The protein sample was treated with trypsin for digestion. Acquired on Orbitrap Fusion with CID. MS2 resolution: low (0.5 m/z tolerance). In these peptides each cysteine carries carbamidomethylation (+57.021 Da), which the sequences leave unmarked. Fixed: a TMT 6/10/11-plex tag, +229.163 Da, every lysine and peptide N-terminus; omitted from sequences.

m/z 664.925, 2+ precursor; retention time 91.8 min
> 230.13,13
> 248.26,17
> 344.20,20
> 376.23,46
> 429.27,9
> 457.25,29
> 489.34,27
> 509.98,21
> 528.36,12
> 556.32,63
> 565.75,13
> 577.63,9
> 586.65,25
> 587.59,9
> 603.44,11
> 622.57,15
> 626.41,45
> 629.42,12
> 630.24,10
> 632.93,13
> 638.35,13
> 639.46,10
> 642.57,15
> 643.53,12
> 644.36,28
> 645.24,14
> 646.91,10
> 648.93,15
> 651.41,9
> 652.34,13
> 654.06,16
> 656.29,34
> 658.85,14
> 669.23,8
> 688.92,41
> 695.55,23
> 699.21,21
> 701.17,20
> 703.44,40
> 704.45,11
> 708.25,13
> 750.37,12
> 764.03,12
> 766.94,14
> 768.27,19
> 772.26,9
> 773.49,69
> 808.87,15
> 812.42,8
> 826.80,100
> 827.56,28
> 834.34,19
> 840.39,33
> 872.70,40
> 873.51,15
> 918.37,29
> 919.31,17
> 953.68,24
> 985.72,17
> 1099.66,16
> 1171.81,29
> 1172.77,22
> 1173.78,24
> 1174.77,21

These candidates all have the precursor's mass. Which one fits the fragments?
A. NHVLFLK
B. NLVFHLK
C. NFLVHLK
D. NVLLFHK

Selected: B, NLVFHLK. A count of matched b and y ions gives 6 for A, 12 for B, 8 for C and 7 for D.

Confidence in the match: confident, 99%
Interpreted peaks: {"376.23": "y1", "489.34": "y2", "626.41": "y3", "773.49": "y4", "872.70": "y5", "985.72": "y6", "344.20": "b1", "457.25": "b2", "556.32": "b3", "703.44": "b4", "840.39": "b5", "953.68": "b6", "429.27": "a2", "528.36": "a3", "656.29": "prec-H2O²⁺", "704.45": "b4+i", "873.51": "y5+i"}